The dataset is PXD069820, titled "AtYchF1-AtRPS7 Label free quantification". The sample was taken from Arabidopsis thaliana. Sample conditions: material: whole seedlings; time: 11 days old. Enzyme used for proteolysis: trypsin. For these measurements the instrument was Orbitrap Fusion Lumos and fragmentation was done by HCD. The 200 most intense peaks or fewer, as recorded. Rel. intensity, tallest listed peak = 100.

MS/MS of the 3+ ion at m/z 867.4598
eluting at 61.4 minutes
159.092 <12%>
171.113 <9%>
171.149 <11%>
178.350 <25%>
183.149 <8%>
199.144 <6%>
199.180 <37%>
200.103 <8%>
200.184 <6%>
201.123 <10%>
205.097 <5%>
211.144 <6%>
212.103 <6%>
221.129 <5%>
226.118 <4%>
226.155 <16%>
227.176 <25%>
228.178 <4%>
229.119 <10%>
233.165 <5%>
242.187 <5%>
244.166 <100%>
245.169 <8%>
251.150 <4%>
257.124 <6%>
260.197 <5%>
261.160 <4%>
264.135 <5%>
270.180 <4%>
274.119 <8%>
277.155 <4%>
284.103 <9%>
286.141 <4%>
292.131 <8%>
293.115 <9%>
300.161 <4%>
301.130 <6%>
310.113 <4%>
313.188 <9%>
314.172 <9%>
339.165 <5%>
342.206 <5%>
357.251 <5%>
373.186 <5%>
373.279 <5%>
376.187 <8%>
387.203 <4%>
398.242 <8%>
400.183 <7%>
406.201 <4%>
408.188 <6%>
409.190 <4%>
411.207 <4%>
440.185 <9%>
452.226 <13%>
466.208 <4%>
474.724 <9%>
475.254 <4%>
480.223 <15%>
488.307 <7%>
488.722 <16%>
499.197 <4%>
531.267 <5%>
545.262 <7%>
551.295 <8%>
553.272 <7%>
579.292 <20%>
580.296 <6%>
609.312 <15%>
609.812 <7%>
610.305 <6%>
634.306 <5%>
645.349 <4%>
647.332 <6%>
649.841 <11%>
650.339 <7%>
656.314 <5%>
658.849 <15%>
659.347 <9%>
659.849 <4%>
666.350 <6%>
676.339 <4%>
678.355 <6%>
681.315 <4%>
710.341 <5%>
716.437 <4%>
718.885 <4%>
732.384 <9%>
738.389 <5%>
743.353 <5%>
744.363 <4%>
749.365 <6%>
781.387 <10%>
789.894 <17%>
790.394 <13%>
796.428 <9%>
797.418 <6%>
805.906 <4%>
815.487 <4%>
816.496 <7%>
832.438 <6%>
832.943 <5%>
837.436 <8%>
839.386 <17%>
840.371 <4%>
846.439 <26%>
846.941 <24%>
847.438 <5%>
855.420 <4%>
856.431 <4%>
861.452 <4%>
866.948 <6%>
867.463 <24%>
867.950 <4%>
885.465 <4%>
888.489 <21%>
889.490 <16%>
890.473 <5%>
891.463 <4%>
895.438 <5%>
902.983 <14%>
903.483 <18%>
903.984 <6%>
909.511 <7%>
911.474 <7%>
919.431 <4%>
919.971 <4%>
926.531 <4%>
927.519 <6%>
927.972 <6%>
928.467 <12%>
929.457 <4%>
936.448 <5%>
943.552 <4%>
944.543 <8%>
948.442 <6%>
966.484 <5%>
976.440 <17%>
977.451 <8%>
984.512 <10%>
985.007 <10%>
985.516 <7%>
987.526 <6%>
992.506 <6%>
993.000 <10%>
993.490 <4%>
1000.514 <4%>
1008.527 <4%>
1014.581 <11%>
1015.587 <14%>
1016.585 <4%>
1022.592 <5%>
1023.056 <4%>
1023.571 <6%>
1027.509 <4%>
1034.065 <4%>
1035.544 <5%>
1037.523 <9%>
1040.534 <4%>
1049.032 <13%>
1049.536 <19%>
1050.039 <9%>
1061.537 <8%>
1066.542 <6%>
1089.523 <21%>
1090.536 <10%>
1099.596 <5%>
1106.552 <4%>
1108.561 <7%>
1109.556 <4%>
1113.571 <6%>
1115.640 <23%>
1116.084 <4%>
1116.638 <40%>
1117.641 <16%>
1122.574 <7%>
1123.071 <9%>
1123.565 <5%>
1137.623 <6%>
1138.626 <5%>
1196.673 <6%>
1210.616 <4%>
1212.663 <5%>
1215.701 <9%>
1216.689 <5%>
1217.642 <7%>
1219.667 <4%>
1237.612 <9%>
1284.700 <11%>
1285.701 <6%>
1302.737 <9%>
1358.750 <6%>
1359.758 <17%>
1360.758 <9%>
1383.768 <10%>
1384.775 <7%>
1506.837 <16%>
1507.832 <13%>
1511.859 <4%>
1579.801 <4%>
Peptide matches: {"GLDGHVMEHLKVFDIIYEFIPK": "99%"}
PTMs: none; Formula: C123H186N28O32S; Error: +2.6 ppm; Explained intensity: 43%; Cleavages seen: 18 of 21; Observed mass: 2599.358 Da
Peaks accounted for: 171.113 b2, 226.155 y2-H2O, 244.166 y2, 245.169 y2 13C, 286.141 b3, 342.206 int. DII, 357.251 y3, 376.187 int. FDI, 406.201 int. IYE, 440.185 int. YEF, 452.226 a5, 480.223 b5, 488.722 b9²⁺, 545.262 b10²⁺, 551.295 a6, 553.272 int. IYEF, 579.292 b6, 580.296 b6 13C, 609.312 b11²⁺, 609.812 b11²⁺ 13C, 649.841 b12-H2O²⁺, 650.339 b12-H2O²⁺ 13C, 658.849 b12²⁺, 659.347 b12²⁺ 13C, 659.849 b12²⁺ 13C2, 710.341 b7, 732.384 b13²⁺, 781.387 b14-NH3²⁺, 789.894 b14²⁺, 790.394 b14²⁺ 13C, 796.428 y6, 837.436 b15-H2O²⁺, 839.386 b8, 846.439 b15²⁺, 846.941 b15²⁺ 13C, 847.438 b15²⁺ 13C2, 861.452 precursor-H2O³⁺, 867.463 precursor³⁺, 902.983 b16²⁺, 903.483 b16²⁺ 13C, 903.984 b16²⁺ 13C2, 909.511 y7, 948.442 a9, 976.440 b9, 977.451 b9 13C, 984.512 b17²⁺, 985.007 b17²⁺ 13C, 985.516 b17²⁺ 13C2, 1022.592 y8, 1040.534 b18-NH3²⁺, 1049.032 b18²⁺, 1049.536 b18²⁺ 13C, 1050.039 b18²⁺ 13C2, 1089.523 b10, 1113.571 b19-H2O²⁺, 1122.574 b19²⁺, 1123.071 b19²⁺ 13C, 1123.565 b19²⁺ 13C2, 1137.623 y9, 1138.626 y9 13C, 1284.700 y10, 1285.701 y10 13C, 1383.768 y11, 1384.775 y11 13C, 1511.859 y12